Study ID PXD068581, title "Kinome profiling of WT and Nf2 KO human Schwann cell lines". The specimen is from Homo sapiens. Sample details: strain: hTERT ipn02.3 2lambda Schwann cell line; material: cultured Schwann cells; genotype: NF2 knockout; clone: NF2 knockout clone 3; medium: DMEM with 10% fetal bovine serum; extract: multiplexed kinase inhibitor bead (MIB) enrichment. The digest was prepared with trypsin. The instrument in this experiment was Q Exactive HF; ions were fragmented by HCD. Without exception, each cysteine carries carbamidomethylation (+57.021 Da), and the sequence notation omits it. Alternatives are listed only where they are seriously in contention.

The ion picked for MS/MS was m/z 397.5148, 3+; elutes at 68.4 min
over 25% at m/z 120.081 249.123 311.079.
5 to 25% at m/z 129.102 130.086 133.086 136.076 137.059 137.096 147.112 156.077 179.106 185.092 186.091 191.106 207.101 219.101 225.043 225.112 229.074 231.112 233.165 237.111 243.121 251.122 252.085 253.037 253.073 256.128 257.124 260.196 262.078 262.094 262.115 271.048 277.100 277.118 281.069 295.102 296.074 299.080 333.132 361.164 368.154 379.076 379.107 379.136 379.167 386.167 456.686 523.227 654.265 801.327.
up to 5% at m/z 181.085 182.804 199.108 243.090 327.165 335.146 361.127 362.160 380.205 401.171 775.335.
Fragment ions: 156.077 [y1 +H], 257.124 [y2 +T], 386.167 [y3 +E], 523.227 [y4 +H], 262.115 [y4(2+)], 654.265 [y5 +M], 801.327 [y6 +F], 401.171 [y6(2+)], 368.154 [y3-H2O], 456.686 [y7-H2O(2+)], 233.165 [a2], 120.081 [Imm-F]
Leading candidate: LFEFMHETH
Confidence: secure
Mods: none
Share of listed intensity explained: 28%
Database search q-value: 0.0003
Organism: Homo sapiens
Stretches of unproven order: L1-E3